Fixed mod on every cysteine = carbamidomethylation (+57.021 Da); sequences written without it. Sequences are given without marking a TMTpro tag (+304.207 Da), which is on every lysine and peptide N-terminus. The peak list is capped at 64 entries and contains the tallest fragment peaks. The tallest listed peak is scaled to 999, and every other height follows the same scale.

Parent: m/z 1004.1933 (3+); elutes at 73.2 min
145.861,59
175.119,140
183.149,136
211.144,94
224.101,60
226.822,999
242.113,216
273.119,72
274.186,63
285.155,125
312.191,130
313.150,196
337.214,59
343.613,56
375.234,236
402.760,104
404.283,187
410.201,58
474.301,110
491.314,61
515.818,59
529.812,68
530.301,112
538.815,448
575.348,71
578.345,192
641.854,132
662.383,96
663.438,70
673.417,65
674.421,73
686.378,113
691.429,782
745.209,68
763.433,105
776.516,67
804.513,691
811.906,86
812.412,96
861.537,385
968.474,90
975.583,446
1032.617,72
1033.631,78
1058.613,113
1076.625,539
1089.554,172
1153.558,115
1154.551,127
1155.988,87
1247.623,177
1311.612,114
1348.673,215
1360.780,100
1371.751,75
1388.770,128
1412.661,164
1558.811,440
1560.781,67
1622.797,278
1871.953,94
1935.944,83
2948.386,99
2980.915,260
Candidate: VSSLLGNTPSGAPITSANEM(ox)TSTVTVR (firm)
Calculated mass: 3009.5613 Da | Precursor error: -1.1 ppm | Intensity explained: 69% | Bond coverage: 19 of 26 | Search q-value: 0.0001 | Organism: Bdellovibrio bacteriovorus | Measured neutral mass: 3009.558 Da | Order not shown by the fragments: P9-A12, P13-I14, S16-A17, N18-M20
Marked peaks:
175.119	y(1) +R
274.186	y(2) +V
375.234	y(3) +T
474.301	y(4) +V
575.348	y(5) +T
662.383	y(6) +S
763.433	y(7) +T
1153.558	y(10) +NEM(ox)
1311.612	y(12) +SA
1412.661	y(13) +T
1622.797	y(15) +PI
811.906	y(15)²⁺
404.283	b(1) +V
491.314	b(2) +S
578.345	b(3) +S
691.429	b(4) +L
804.513	b(5) +L
861.537	b(6) +G
975.583	b(7) +N
1076.625	b(8) +T
1388.770	b(12)
1089.554	y(10)-CH4SO
1247.623	y(12)-CH4SO
1348.673	y(13)-CH4SO
1558.811	y(15)-CH4SO
673.417	b(4)-H2O
1058.613	b(8)-H2O
1371.751	b(12)-NH3
663.438	a(4)
776.516	a(5)
1360.780	a(12)
183.149	int. PI-CO
211.144	int. PI
224.101	int. PSG-H2O
242.113	int. PSG
273.119	int. GNT
285.155	int. LGN
312.191	int. PIT
313.150	int. NTP
410.201	int. PSGAP
812.412	y(15)²⁺+i

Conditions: Organism(s): Bdellovibrio bacteriovorus HD100. Sample conditions: strain: HD100 and K-12 MG1655; material: cell pellet; genotype: wild type; medium: Ca/HEPES buffer. Proteins were subjected to digestion with trypsin. Measured on Orbitrap Fusion Lumos.